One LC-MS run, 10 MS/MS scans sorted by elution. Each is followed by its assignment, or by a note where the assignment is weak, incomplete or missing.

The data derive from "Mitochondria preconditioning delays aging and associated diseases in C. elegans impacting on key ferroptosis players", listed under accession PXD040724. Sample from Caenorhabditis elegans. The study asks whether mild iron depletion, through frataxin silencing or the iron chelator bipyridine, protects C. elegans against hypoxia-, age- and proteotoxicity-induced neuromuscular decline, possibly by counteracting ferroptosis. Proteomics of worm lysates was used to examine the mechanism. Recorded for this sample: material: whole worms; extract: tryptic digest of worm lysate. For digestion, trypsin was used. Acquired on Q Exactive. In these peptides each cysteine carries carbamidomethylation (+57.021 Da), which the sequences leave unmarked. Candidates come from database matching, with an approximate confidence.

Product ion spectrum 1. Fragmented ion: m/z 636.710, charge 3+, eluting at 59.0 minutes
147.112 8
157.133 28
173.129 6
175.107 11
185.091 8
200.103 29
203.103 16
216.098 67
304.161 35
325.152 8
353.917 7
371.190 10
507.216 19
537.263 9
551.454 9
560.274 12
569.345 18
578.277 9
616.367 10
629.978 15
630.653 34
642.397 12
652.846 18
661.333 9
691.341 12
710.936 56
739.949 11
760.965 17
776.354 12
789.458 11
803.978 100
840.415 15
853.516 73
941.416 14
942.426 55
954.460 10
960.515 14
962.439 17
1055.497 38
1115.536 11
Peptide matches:
1) TTVSVHTRPVAFIRVPK: high
Assigned peaks: y1 147.11; a2 175.11; b2-H2O 185.09; b2 203.10; b6-H2O++ 304.16; b4-H2O 371.19; y15+++ 569.35; y11++ 642.40; y12++ 710.94; y14++ 803.98; y15++ 853.52

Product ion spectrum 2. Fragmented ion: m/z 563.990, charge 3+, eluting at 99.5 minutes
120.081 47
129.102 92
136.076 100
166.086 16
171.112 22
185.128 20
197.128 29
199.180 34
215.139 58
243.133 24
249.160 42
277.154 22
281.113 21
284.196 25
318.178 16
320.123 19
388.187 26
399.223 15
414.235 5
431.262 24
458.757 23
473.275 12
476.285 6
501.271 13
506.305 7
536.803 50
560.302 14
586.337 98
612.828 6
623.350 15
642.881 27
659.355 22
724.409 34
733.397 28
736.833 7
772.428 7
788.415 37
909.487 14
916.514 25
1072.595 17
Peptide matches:
1) ELYIVGVKEVELGNK: high
Assigned peaks: y1-H2O 129.10; immonium Y 136.08; int. LG 171.11; a2 215.14; b2 243.13; int. LY-CO 249.16; int. LY 277.15; y3 318.18; b3-H2O 388.19; int. VELG 399.22; y4-NH3 414.24; y4 431.26; y8++ 458.76; b4-H2O 501.27; y10++ 536.80; y5 560.30; y11++ 586.34; y12++ 642.88; y13++ 724.41; b14++ 772.43; y7 788.42; y8 916.51; y10 1072.60

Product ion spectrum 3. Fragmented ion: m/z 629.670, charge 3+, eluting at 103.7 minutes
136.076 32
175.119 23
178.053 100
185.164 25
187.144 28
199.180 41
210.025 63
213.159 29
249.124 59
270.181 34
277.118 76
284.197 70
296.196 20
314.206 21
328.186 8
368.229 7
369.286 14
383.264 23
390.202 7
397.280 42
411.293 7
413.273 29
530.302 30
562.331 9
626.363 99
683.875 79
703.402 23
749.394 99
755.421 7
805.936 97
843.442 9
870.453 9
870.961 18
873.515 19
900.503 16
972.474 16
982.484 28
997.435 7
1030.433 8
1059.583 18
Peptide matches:
1) FEIMDGAPVRGESIPIR: high
Assigned peaks: y1 175.12; a2 249.12; b2 277.12; y3-NH3 368.23; b3 390.20; y10++ 562.33; y12++ 626.36; y13++ 683.88; y14++ 749.39; y15++ 805.94; y16++ 870.45; y16++ M+1 870.96

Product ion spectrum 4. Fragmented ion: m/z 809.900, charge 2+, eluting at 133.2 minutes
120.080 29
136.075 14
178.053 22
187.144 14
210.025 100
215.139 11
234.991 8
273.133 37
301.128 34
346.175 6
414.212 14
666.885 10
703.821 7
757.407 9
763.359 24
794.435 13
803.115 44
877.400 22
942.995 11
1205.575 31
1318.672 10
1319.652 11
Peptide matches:
1) NWISQLNPADFDAK: high
Assigned peaks: immonium F 120.08; a2 273.13; b2 301.13; b3 414.21; y7 763.36; y8 877.40; y11 1205.58

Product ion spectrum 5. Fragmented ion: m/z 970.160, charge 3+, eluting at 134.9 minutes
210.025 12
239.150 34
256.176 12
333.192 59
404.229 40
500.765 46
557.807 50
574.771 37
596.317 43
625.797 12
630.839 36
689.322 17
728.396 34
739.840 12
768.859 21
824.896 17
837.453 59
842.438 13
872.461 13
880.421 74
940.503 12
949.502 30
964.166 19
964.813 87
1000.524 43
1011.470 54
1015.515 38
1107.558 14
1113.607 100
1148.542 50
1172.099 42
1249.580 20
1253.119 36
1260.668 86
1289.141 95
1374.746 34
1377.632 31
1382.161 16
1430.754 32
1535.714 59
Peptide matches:
1) VRPQDQLYLFLGTGATHMGQQYAWK: very high
Assigned peaks: b2-NH3 239.15; b2 256.18; y2 333.19; y3 404.23; b8++ 500.77; y9++ 574.77; b5 596.32; b10++ 630.84; y12++ 689.32; y13++ 739.84; y15++ 824.90; b7 837.45; b16-NH3++ 872.46; y7 880.42; b17-H2O++ 940.50; b17++ 949.50; parent-H2O+++ 964.17; b8 1000.52; y8 1011.47; b20++ 1107.56; b9 1113.61; y9 1148.54; y10 1249.58; b22++ 1253.12; b10 1260.67; y12 1377.63; b12 1430.75; y14 1535.71

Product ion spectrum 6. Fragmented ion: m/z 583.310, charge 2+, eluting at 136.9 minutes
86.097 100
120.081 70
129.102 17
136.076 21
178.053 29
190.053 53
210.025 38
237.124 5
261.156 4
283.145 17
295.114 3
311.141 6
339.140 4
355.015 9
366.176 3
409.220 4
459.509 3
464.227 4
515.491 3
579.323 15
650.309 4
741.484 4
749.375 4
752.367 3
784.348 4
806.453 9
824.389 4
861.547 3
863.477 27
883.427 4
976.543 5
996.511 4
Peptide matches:
1) (+42.01)-M(+15.99)IGGGIGISFR: high
Assigned peaks: immonium L/I 86.10; immonium F 120.08; b1 190.05; y3 409.22; y5 579.32; y8 806.45; y9 863.48; y10 976.54

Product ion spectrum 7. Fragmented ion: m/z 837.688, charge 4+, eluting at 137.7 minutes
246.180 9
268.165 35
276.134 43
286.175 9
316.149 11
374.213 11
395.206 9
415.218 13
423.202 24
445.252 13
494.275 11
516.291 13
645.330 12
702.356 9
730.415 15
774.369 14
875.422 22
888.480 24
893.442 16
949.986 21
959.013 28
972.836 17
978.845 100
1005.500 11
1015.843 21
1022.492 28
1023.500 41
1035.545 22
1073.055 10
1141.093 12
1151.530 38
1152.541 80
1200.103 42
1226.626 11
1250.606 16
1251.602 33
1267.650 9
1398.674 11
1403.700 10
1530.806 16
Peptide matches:
1) VSVEPGSQIAVHSIEFHPDGLIFGTGAADAVVK: high
Assigned peaks: y2 246.18; b3-H2O 268.17; b3 286.18; b4 415.22; y8 730.42; y10 888.48; y11 1035.55; y22++ 1141.09; b24-NH3++ 1250.61; y16 1530.81

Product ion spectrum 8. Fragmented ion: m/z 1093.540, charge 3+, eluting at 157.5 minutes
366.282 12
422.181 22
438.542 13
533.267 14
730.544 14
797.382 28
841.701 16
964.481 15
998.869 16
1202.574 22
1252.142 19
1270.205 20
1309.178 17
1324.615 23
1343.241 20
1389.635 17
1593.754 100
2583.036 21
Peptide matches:
1) SEYVYKFDGLLLSGLPTASSDASQTLISCR: low
Assigned peaks: y3 422.18; y15++ 797.38; y8 964.48; b10 1202.57; y12 1324.62; y15 1593.75

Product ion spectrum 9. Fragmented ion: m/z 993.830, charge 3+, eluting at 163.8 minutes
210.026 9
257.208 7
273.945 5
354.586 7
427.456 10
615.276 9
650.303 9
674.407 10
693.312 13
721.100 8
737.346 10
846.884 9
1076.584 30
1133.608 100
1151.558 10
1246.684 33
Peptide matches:
1) LWGEEGQASIGSTSACVLGSDSLATEILK: low
Assigned peaks: b5 615.28; y6 674.41; y10 1076.58; y11 1133.61; y12 1246.68

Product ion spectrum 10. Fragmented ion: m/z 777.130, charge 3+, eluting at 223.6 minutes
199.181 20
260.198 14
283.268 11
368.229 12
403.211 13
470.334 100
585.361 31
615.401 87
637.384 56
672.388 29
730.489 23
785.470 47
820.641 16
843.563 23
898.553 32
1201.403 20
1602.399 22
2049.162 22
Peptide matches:
1) LLTIFSNILGPYVLLSPIDLK: high
Assigned peaks: a2 199.18; y2 260.20; y5 585.36; y6 672.39; y7 785.47; y8 898.55